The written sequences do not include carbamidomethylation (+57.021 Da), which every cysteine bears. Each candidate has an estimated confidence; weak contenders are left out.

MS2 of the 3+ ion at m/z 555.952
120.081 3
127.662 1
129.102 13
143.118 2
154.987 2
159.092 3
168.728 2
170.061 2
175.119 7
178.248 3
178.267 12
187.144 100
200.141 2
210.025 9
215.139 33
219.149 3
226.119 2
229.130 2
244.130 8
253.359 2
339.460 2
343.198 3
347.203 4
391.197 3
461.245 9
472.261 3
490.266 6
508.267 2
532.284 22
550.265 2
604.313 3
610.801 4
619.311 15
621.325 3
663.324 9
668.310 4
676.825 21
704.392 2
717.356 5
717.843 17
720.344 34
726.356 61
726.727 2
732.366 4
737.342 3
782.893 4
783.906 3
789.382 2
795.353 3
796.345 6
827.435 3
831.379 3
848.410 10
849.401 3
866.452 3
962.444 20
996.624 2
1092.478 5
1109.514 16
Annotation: y1 175.119, y3 347.203, y4 461.245, y5 532.284, y6 663.324, y7 720.344, y8 848.410, y9 962.444, y10 1109.514, y11++ 619.311, y12++ 676.825, y13++ 726.356, y14++ 782.893, b2 215.139, b6 704.392, y2-NH3 229.130, y8-NH3 831.379, y10-NH3 1092.478, y11-NH3++ 610.801, y12-NH3++ 668.310, y13-H2O++ 717.356, y13-NH3++ 717.843, a2 187.144, internal DK 244.130, internal VDK 343.198, internal DKF 391.197, internal VDKF 490.266, immonium F 120.081
Leading candidate: TLVDKFNQGMANTAR [0.99]
PTMs: none | Molecular formula: C70H116N22O23S | Matched intensity: 80% | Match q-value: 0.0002 | From protein: Protein disulfide isomerase Creld2 (Creld2, Q9CYA0) | Position in protein: 34-48 | Observed mass: 1664.834 Da | Order not shown by the fragments: T13-A14

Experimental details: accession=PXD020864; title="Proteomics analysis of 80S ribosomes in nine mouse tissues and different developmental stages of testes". Source organism: Mus musculus. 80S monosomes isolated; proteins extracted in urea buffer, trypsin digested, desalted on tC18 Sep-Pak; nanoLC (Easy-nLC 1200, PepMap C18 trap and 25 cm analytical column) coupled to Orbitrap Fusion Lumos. The sample: material: testis; time: 4 weeks postnatal; extract: 80S ribosome (monosome) proteins. Enzymatic digestion was performed using trypsin. Fragmentation was carried out by HCD, with Orbitrap Fusion Lumos as the instrument.